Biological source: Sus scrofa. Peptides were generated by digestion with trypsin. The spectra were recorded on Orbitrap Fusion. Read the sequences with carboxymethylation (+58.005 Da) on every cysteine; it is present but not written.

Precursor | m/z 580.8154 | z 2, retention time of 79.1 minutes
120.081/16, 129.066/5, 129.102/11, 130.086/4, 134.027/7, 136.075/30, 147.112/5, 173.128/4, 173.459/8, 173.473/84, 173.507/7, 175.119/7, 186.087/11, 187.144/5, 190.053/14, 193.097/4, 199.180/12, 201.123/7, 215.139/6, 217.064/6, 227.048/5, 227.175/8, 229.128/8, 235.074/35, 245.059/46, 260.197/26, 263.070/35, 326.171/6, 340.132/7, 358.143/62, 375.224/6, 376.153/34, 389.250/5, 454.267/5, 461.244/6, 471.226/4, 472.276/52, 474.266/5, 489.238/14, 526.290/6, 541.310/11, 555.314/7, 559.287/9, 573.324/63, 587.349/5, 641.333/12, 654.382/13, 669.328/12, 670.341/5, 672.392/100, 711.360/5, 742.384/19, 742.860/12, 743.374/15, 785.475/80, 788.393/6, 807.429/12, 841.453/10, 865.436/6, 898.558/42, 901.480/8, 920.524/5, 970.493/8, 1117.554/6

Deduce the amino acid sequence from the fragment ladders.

With a charge of 2+, the precursor at m/z 580.8154 amounts to 1159.616 Da as a neutral molecule.

y series, reading in from the C-terminus, initial value water plus a proton (19.018):
y1 147.112: +128.094 = K
y2 260.197: +113.085 = L/I
y3 375.224: +115.027 = D
y4 472.276: +97.052 = P
y5 573.324: +101.048 = T
y6 672.392: +99.068 = V
y7 785.475: +113.083 = L/I
y8 898.558: +113.083 = L/I
From: last y ion; to: whole peptide (MH+); difference: 262.07 = possibly C(+58.01) + T, or D + M(+15.99), or M + M

b series (read from the N-terminus; start 1.007, a proton):
b2 263.070: +262.063 = possibly C(+58.01) + T, or D + M(+15.99), or M + M
b3 376.153: +113.083 = L/I
b4 489.238: +113.085 = L/I

So far the sequence reads <gap 262.063>LLVTPDLK, with masses in place of the unread parts. L stands for leucine or isoleucine, which have the same mass.

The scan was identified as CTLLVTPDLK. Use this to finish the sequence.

The gap of 262.063 is C[+58.0055]T, calculated 262.062.
Total: 1159.616 Da calculated, 1159.616 Da from the precursor.

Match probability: 99%
Fragment matches: 147.112 y1+, 260.197 y2+, 375.224 y3+, 472.276 y4+, 573.324 y5+, 672.392 y6+, 785.475 y7+, 898.558 y8+, 263.070 b2+, 376.153 b3+, 489.238 b4+, 129.102 y1-H2O+, 130.086 y1-NH3+, 454.267 y4-H2O+, 555.314 y5-H2O+, 654.382 y6-H2O+, 245.059 b2-H2O+, 358.143 b3-H2O+, 471.226 b4-H2O+, 134.027 a1+, 235.074 a2+, 461.244 a4+, 173.128 internal-VT-CO, 187.144 internal-TL-CO, 199.180 internal-LL-CO, 201.123 internal-VT, 215.139 internal-TL, 227.175 internal-LL, 326.171 internal-PDL